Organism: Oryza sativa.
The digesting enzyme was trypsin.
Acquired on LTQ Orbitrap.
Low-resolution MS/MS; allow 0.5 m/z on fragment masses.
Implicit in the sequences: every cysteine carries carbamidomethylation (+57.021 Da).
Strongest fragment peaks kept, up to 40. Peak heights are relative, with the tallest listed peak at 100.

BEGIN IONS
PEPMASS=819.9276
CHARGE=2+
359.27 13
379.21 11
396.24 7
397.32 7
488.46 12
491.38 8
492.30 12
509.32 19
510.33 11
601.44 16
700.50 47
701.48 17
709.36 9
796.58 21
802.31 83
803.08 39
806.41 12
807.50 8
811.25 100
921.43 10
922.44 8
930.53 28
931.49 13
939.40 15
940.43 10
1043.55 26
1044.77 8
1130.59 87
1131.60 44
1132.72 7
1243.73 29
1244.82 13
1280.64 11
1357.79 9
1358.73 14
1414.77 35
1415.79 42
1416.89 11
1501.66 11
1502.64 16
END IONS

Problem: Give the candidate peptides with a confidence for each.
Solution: HSGNISLDDVIEIAR
Chance of being right: 0.99
Other possibilities: none in contention

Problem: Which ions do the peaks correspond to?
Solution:
prec-H2O++: 811.25
y10: 1130.59
y6: 700.50
y10 iso1: 1131.60
y13: 1414.77
y11: 1243.73
y8: 930.53
y9: 1043.55
b5: 509.32
y6 iso1: 701.48
y5: 601.44
b9: 939.40
y8 iso1: 931.49
y3: 359.27
y11 iso1: 1244.82
b5-NH3: 492.30
b8-H2O: 806.41
y4: 488.46
b12: 1280.64
b4-NH3: 379.21
b9-H2O: 921.43
b9 iso1: 940.43
y12: 1357.79
b7: 709.36
b5-H2O: 491.38
b4: 396.24

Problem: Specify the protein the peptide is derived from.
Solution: Os04g0598200 protein (Os04g0598200, A0A5S6RBU0), residues 101 to 115; the same sequence is also encoded elsewhere (other genes: 1).

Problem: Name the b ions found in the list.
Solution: b4, b5, b7, b9 and b12.